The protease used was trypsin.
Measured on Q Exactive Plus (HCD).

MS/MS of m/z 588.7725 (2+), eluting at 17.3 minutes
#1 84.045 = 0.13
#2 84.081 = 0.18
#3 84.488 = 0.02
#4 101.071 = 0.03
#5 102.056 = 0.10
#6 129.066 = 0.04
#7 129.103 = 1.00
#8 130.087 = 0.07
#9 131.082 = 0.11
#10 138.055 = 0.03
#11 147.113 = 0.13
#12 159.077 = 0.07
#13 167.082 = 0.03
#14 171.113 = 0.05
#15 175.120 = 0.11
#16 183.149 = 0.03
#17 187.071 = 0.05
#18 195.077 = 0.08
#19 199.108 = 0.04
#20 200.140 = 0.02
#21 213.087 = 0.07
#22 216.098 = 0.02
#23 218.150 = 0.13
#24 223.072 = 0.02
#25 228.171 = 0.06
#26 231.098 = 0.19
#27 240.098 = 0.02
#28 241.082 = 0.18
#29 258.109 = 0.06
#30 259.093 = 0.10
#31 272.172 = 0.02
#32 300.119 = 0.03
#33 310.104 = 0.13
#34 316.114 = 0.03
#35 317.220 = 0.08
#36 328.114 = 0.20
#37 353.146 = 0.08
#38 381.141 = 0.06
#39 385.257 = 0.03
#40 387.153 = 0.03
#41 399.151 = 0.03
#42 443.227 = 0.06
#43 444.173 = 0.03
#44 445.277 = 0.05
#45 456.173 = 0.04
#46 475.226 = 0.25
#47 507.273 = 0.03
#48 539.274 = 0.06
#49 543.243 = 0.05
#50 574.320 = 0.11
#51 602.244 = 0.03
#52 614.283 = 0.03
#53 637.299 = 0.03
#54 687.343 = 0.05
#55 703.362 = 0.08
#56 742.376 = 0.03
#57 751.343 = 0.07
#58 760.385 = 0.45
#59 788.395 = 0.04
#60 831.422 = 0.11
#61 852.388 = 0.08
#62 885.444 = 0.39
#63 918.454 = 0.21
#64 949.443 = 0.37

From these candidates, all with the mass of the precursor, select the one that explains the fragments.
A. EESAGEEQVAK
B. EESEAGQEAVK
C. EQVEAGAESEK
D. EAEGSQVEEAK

A = EESAGEEQVAK.

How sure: 99%
Peak identities: 84.045 is immonium E-H2O | 84.081 is immonium K-NH3 | 101.071 is immonium Q | 102.056 is a1 | 129.103 is y1-H2O | 130.087 is y1-NH3 | 147.113 is y1 | 200.140 is y2-H2O | 216.098 is internal SAG | 218.150 is y2 | 231.098 is a2 | 240.098 is internal AGE-H2O | 241.082 is b2-H2O | 258.109 is internal AGE | 259.093 is b2 | 316.114 is internal GEE | 317.220 is y3 | 328.114 is b3-H2O | 387.153 is internal EEQ | 399.151 is b4-H2O | 444.173 is internal GEEQ | 445.277 is y4 | 456.173 is b5-H2O | 574.320 is y5 | 703.362 is y6 | 742.376 is y7-H2O | 760.385 is y7 | 831.422 is y8 | 918.454 is y9